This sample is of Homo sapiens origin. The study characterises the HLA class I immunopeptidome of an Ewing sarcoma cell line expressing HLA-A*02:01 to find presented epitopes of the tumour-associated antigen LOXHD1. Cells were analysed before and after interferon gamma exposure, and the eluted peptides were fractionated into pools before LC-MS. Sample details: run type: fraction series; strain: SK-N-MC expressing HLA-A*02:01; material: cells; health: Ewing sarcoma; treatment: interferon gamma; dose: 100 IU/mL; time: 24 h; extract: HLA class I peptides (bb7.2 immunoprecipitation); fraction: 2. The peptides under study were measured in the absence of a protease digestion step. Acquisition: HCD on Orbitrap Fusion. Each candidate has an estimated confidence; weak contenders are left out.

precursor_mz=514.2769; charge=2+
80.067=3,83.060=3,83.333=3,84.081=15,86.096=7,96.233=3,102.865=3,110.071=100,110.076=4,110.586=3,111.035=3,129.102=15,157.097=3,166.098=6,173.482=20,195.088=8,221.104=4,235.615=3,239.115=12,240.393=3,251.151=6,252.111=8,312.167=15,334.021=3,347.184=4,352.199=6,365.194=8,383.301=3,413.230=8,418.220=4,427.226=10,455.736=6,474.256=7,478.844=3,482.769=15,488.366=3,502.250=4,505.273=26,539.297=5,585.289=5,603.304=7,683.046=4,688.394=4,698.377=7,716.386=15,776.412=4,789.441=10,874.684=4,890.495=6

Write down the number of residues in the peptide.
The peptide has 9 residues.

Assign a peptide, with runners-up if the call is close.
HTLHNIHGV
P(correct): 99%

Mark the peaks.
86.096 is imm(L/I), 110.071 is imm(H), 157.097 is y2-18, 195.088 is internal HG, 221.104 is b2-18, 239.115 is b2, 251.151 is internal LH, 252.111 is internal HN, 312.167 is y3, 352.199 is b3, 365.194 is internal LHN, 418.220 is b7-18^2, 427.226 is b7^2, 455.736 is b8^2, 502.250 is internal HNIH, 505.273 is precursor-18^2, 539.297 is y5, 585.289 is b5-18, 603.304 is b5, 688.394 is a6, 698.377 is b6-18, 716.386 is b6, 789.441 is y7, 890.495 is y8